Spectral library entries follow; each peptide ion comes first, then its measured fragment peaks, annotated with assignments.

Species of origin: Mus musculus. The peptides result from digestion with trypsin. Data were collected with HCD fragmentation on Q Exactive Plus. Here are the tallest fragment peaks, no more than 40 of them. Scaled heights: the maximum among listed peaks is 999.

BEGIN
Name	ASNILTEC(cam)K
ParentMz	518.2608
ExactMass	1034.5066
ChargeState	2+
                  No.                  Mass    Relative intensity                   Ion
---------------------------------------------------------------------------------------
                    1                72.081                   198
                    2                74.061                    99            immonium T
                    3                84.045                   181        immonium E-H2O
                    4                84.081                   324        immonium K-NH3
                    5                86.097                   999          immonium L/I
                    6                87.056                   485            immonium N
                    7               102.055                   312            immonium E
                    8               110.071                   235
                    9               120.081                   560
                   10               129.102                   418                y1-H2O
                   11               130.086                   159                y1-NH3
                   12               131.081                   126                    a2
                   13               133.043                    90       immonium C(cam)
                   14               136.076                   144
                   15               147.112                   319                    y1
                   16               159.076                   232                    b2
                   17               175.119                   187
                   18               187.071                   149
                   19               200.139                   249
                   20               202.082                    99
                   21               237.086                   124
                   22               258.144                    93
                   23               273.115                   188
                   24               307.142                   355                    y2
                   25               333.188                   101
                   26               343.208                   132
                   27               358.207                    99
                   28               418.175                    99                y3-H2O
                   29               446.271                    91
                   30               458.231                    92
                   31               537.232                   311                    y4
                   32               566.256                    87
                   33               567.258                    96
                   34               630.282                   260
                   35               650.316                   495                    y5
                   36               680.349                    96
                   37               701.317                   218
                   38               735.360                   102
                   39               736.392                   114
                   40               763.399                   119                    y6
END
Confidence: very strong

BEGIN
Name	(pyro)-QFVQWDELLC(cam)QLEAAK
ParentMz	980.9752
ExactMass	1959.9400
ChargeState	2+
                  No.                  Mass    Relative intensity                   Ion
---------------------------------------------------------------------------------------
                    1               147.113                   331                    y1
                    2               201.701                   136
                    3               218.149                   253                    y2
                    4               228.134                   731                int VQ
                    5               231.572                   139
                    6               232.195                   179
                    7               271.483                   156
                    8               289.189                   438                    y3
                    9               330.181                   391                    a3
                   10               358.175                   966                    b3
                   11               375.204                   346               int FVQ
                   12               418.229                   754                    y4
                   13               486.234                   729                    b4
                   14               644.322                   176                    a5
                   15               672.314                   936                    b5
                   16               819.402                   999                    y7
                   17               916.380                   309                    b7
                   18               931.436                   181
                   19               932.488                   939                    y8
                   20               967.206                   192
                   21              1045.562                   785                    y9
                   22              1174.612                   199                   y10
                   23              1289.649                   931                   y11
                   24              1290.636                   321
                   25              1475.716                   304                   y12
                   26              1476.744                   248
END
Confidence: very strong